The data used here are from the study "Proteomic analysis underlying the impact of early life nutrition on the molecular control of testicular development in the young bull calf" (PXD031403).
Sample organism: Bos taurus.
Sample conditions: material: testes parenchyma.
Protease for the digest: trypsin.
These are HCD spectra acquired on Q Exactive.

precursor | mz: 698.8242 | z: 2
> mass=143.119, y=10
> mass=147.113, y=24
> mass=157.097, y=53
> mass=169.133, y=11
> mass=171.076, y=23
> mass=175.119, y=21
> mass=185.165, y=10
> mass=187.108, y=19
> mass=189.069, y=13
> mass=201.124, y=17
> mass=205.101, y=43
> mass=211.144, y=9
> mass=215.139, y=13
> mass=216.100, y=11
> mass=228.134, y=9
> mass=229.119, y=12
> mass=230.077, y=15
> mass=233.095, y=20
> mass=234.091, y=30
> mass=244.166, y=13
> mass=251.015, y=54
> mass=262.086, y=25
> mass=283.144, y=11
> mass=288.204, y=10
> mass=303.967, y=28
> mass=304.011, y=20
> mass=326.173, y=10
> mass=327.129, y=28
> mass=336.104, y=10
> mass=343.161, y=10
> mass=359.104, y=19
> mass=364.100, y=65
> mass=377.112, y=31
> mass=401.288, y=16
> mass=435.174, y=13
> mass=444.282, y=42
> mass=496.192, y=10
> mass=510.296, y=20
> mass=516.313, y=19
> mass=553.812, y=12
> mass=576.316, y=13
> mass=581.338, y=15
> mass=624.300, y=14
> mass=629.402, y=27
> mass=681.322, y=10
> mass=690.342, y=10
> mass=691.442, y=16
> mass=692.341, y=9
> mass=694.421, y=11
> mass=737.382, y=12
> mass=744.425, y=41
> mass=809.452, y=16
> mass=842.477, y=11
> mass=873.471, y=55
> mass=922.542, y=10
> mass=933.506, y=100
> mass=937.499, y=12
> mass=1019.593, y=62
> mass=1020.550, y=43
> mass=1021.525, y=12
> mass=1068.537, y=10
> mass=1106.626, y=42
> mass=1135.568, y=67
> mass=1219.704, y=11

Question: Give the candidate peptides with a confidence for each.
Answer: C[Carbamidomethyl]TDFEDIDLLR
ID confidence: 99%
Lower-ranked matches: none

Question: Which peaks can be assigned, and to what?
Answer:
175.119 y1
288.204 y2
401.288 y3
516.313 y4
629.402 y5
744.425 y6
873.471 y7
1020.550 y8
1135.568 y9
262.086 b2
377.112 b3
359.104 b3-H2O
234.091 a2
Looks chimeric with: TMNDLSSQLSPLDLHPSLK (3+, m/z 699.36): y1 147.113, b2 233.095, y4 444.282, y5 581.338, y6 694.421, y7 809.452, y8 922.542, y9 1019.593, y10 1106.626, y11 1219.704